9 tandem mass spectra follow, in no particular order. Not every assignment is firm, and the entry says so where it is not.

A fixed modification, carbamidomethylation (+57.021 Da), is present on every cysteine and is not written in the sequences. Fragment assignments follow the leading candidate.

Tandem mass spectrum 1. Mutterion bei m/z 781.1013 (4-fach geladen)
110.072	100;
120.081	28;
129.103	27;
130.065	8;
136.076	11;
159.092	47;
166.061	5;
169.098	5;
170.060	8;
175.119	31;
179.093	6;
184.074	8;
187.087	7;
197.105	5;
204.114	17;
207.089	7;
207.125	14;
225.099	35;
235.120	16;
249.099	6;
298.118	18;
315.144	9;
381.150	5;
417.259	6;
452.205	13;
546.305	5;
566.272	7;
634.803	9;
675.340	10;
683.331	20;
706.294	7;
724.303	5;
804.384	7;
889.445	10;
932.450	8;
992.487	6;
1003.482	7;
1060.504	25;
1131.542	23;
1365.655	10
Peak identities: nothing assigned
Peptide candidates: unassigned

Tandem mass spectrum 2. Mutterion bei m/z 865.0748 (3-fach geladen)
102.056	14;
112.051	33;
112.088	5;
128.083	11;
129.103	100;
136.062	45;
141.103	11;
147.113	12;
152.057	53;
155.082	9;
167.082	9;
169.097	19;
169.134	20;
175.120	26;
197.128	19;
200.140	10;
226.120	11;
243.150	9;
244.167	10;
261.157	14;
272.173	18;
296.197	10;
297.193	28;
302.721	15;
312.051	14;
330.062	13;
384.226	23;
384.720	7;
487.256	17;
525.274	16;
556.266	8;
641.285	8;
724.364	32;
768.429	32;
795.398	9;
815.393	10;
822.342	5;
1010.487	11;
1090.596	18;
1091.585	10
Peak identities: nothing assigned
Peptide candidates: no confident match

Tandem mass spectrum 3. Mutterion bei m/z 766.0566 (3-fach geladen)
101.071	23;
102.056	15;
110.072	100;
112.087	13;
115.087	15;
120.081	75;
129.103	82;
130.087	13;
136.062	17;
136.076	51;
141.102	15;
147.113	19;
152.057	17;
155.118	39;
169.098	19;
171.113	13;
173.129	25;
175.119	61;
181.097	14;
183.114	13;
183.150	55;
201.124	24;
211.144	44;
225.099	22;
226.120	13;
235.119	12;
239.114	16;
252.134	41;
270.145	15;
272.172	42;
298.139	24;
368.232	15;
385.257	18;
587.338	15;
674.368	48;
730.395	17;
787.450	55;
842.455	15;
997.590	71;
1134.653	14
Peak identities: nothing assigned
Peptide candidates: no reliable match

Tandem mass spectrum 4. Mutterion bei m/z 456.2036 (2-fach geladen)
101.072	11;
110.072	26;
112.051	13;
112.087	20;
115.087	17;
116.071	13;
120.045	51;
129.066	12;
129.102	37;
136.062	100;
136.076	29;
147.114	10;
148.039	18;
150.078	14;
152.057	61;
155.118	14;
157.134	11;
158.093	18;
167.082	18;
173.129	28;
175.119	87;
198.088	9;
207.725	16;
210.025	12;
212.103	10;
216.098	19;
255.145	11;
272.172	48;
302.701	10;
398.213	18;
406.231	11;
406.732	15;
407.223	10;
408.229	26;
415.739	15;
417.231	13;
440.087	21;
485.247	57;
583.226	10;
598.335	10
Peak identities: 101.07 a2 | 112.09 immonium R-NH3 | 129.07 b2 | 158.09 y1-NH3 | 175.12 y1 | 198.09 b3-H2O | 216.10 b3 | 255.15 y2-NH3 | 272.17 y2 | 485.25 y5-H3PO4 | 583.23 y5 | 598.34 y6-H3PO4
Peptide candidates:
1. AGSISGS[+79.9663]PR | good
2. AGSIS[+79.9663]GSPR | speculative
Precursor error: +1.8 ppm
Explained intensity: 33%

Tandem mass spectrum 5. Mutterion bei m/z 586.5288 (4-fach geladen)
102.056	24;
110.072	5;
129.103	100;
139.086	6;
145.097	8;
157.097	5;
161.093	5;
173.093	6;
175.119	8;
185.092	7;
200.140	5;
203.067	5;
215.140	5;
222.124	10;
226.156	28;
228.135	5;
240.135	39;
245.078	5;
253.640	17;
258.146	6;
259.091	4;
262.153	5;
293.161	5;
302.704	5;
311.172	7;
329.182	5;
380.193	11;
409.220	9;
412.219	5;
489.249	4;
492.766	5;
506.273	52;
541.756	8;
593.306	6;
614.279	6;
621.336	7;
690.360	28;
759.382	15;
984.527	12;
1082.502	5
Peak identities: nothing assigned
Peptide candidates: unknown

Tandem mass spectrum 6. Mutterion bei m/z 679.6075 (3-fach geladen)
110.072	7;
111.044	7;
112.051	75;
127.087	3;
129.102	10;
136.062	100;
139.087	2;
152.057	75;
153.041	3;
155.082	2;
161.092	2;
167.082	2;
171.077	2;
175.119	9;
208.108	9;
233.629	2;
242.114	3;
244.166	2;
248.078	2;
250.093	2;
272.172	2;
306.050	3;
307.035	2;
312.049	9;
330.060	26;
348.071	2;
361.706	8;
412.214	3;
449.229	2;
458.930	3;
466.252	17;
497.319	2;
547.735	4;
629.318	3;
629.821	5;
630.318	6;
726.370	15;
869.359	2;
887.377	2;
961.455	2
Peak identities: nothing assigned
Peptide candidates: unknown

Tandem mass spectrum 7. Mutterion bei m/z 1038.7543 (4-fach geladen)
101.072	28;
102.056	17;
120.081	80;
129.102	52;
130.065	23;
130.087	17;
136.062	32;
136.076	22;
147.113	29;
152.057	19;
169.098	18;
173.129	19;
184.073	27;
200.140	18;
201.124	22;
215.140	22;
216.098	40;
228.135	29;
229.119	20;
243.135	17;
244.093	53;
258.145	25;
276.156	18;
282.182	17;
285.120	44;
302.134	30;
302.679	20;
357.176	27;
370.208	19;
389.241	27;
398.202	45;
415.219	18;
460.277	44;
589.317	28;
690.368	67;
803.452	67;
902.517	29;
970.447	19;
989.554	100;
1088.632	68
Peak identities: nothing assigned
Peptide candidates: unknown

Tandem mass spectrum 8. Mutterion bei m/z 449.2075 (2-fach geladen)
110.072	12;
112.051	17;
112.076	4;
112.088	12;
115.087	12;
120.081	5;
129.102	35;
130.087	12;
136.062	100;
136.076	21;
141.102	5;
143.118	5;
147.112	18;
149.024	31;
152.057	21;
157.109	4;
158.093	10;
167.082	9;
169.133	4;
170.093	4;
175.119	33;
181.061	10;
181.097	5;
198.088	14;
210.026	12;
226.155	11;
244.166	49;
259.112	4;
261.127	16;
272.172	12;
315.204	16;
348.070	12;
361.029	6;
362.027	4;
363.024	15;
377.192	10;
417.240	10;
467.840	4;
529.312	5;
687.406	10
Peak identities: 129.10 y1-H2O | 130.09 y1-NH3 | 147.11 y1 | 198.09 b2-H3PO4 | 226.16 y2-H2O | 244.17 y2 | 315.20 y3
Peptide candidates:
1. S[+79.9663]QSSIAPK | good
2. SQS[+79.9663]SIAPK | speculative
Precursor error: -0.0 ppm
Explained intensity: 26%

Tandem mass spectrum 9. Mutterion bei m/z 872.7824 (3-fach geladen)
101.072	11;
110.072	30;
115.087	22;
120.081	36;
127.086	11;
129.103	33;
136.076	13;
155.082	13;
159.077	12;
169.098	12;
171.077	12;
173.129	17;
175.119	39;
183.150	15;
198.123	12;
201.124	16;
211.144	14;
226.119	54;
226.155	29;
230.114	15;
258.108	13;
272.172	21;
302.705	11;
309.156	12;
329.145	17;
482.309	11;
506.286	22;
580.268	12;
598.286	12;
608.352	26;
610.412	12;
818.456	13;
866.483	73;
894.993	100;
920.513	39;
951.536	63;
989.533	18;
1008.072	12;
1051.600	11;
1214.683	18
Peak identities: nothing assigned
Peptide candidates: unknown

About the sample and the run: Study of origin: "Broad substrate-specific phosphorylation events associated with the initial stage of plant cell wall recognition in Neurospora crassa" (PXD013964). The sample under study is from Neurospora crassa. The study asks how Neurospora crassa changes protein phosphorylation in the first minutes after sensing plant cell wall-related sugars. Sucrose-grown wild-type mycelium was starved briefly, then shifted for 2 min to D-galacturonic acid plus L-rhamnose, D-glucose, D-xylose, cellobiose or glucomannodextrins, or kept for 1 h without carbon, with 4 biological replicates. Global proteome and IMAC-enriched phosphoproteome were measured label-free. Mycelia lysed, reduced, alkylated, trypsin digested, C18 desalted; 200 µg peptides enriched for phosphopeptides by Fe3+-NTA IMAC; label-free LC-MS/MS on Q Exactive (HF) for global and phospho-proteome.